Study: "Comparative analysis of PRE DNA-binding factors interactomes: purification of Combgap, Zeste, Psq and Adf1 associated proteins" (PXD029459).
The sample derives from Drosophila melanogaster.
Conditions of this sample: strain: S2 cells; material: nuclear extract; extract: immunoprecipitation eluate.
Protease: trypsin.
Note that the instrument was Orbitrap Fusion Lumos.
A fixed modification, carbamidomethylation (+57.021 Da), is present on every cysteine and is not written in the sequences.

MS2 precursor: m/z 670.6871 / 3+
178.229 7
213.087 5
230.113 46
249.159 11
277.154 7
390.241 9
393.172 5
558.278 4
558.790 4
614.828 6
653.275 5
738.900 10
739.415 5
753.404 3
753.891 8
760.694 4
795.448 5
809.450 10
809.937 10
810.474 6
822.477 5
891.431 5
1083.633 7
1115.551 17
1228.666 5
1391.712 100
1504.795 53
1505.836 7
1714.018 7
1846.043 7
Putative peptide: IYLIYRPGHYDILYPN
Match confidence: 90%
Could also be: none
PTMs: none | Elemental formula: C98H140N22O24 | Theoretical neutral mass: 2009.0411 Da | Precursor error: -0.8 ppm | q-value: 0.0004 | Protein match: Ubiquitin thioesterase otubain-like (CG4968, Q9VL00) | Residues: 247-262 | Organism: Drosophila melanogaster | Precursor neutral mass: 2009.039 Da | Order not shown by the fragments: I1-Y2, I4-R6, P7-D11, P15-N16
Ion assignments:
213.087  y_2-NH3
230.113  y_2
249.159  a_2
277.154  b_2
390.241  b_3
393.172  y_3
809.450  b_13(2+)
822.477  b_6
1391.712  b_11
1504.795  b_12